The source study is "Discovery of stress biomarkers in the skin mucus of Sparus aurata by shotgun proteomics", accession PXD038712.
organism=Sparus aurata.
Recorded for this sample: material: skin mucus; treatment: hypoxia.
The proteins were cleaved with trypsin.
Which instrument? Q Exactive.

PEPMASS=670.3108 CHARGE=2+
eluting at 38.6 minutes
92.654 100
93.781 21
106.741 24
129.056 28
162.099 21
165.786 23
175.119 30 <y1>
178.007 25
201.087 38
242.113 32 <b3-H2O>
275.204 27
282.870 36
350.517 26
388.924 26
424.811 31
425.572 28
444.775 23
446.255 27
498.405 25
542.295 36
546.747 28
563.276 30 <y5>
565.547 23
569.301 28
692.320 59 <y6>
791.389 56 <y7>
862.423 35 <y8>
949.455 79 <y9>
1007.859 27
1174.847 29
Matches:
#1 ASTMSAVESATER (0.99)
Calculated mass: 1338.6085 Da; Error: -1.1 ppm; Share of listed intensity explained: 32%; Cleavages seen: 6 of 12; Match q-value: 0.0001; Residues the ladder does not order: A1-M4, S9-E12